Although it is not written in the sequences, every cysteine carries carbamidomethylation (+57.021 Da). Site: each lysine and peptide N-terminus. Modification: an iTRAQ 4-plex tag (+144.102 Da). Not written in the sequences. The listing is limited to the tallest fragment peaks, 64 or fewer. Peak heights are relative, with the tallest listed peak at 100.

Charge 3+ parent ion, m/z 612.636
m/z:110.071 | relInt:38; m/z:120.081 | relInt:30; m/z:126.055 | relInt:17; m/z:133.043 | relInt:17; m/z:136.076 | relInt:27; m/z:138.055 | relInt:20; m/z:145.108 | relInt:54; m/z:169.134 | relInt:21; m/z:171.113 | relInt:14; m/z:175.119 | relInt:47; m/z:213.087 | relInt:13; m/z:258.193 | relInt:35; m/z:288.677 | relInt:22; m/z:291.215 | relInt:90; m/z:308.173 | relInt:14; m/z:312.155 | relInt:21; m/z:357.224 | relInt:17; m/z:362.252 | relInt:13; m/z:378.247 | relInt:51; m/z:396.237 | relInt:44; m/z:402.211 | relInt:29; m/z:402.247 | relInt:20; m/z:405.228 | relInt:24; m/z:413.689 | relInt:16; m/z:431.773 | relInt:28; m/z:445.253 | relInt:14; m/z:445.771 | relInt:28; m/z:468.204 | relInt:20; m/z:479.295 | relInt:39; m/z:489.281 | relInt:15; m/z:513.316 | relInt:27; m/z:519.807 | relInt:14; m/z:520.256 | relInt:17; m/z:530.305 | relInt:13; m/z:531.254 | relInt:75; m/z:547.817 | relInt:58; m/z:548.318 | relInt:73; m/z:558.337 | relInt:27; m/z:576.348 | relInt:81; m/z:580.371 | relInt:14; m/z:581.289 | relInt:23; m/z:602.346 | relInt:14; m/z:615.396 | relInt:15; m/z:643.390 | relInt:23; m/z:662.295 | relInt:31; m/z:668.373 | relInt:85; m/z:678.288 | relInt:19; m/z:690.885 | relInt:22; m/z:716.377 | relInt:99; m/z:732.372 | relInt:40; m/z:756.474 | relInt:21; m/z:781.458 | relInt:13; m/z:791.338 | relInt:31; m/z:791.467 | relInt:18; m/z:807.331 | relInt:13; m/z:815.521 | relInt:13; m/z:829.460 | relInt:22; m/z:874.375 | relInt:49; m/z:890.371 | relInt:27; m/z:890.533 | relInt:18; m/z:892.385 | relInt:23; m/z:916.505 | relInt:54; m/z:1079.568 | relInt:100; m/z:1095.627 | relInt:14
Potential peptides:
* GAEEM[+15.9949]ETVIPVDVMR (98%)
Elemental formula: C74[13C]3H130N19[15N]O27S2 | Calculated monoisotopic mass: 1834.8927 Da | Cleavages seen: 9 of 14 | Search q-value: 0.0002 | Order taken from the database: G1-E3, T7-V8, P10-V11, V13-M14
Identified fragments: 145.108 = intact tag | 175.119 = y1 | 402.211 = b3 | 405.228 = y3 | 520.256 = y4 | 531.254 = b4 | 678.288 = b5 | 716.377 = y6 | 807.331 = b6 | 829.460 = y7 | 890.371 = b7-H2O

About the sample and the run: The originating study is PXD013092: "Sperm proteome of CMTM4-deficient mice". The sample under study is from Mus musculus. Experimental condition: material: sperm; itraq mix: Cmtm4 knockout and wild type. Proteolytic enzyme: trypsin. The instrument was Q Exactive.